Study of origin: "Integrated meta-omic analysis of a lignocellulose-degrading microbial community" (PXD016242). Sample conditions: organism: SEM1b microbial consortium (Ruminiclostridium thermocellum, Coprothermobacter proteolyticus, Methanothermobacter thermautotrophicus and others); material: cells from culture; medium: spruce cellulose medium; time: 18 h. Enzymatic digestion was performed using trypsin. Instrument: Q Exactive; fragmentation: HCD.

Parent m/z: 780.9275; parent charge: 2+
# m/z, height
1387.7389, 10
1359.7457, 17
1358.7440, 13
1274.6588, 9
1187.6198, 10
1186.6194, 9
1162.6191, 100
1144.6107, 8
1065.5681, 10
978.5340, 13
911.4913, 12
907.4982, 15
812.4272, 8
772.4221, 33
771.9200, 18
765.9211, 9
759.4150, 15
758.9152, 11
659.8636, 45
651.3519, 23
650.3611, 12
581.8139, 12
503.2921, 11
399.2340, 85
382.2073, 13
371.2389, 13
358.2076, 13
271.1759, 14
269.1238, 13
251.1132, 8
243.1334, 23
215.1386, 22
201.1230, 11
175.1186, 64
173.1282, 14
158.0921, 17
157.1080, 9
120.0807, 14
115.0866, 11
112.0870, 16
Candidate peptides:
* LERPSAGTVFGASLR: 99%
Mods: none
Precursor error: -1.0 ppm
Matched intensity: 85%
Cleavages seen: 10 of 14
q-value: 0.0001
From protein: TldD protein (tldD, B5Y9Y2)
Residues: 41-55
Species: Coprothermobacter proteolyticus
Observed mass: 1559.840 Da
Peaks accounted for: 112.09 = imm R-NH3 | 120.08 = imm F | 157.11 = y1-H2O+ | 158.09 = y1-NH3+ | 173.13 = int. TV-CO | 175.12 = y1+ | 201.12 = int. TV | 215.14 = a2+ | 243.13 = b2+ | 271.18 = y2-NH3+ | 358.21 = y3-NH3+ | 371.24 = a3+ | 382.21 = b3-NH3+ | 399.23 = b3+ | 503.29 = y5+ | 581.81 = y12++ | 650.36 = y6+ | 651.35 = y13-NH3++ | 659.86 = y13++ | 771.92 = parent-H2O++ | 772.42 = parent-H2O++ iso1 | 812.43 = b8+ | 907.50 = y9+ | 911.49 = b9+ | 978.53 = y10+ | 1065.57 = y11+ | 1144.61 = y12-H2O+ | 1162.62 = y12+ | 1186.62 = b12+ | 1187.62 = b12+ iso1